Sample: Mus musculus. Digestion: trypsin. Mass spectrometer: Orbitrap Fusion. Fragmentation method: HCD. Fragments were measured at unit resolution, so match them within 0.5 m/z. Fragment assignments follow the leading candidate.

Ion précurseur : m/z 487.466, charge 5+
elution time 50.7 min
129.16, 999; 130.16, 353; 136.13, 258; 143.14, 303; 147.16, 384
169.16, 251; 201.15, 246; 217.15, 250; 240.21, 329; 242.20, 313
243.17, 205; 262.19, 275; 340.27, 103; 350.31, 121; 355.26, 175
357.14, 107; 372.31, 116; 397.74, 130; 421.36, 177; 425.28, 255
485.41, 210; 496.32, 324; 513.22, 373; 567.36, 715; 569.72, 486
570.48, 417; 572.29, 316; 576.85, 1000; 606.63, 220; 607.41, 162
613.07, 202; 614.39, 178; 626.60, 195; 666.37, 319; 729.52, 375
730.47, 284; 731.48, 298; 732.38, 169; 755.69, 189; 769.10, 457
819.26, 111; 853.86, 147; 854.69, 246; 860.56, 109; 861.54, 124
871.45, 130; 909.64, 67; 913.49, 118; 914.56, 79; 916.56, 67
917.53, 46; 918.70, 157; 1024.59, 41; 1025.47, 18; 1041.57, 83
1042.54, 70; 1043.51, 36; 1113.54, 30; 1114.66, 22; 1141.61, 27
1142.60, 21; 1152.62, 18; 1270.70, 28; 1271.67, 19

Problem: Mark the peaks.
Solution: 147.16 y1 +K | 262.19 y2 +D | 425.28 y3 +Y | 496.32 y4 +A | 567.36 y5 +A | 666.37 y6 +V | 397.74 y7^2 +K | 769.10 y13^2 | 513.22 y13^3 | 853.86 y15^2 +GL | 569.72 y15^3 | 918.70 y16^2 +E | 613.07 y16^3 | 731.48 y19^3 +KDL | 242.20 b2 +LQ | 485.41 b4 +KD | 129.16 y1-18 | 909.64 y16-18^2 | 136.13 imm Y

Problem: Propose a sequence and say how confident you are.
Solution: LQKDLEGLSQRLEEKVAAYDK
Assignment confidence: 99%
Alternatives: none in contention

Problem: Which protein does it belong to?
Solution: Myosin-9 (Myh9, Q8VDD5), residues 1390 to 1410.

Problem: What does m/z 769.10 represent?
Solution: m/z 769.10 corresponds to y13^2, i.e. the last 13 residues (SQRLEEKVAAYDK), charge 2+.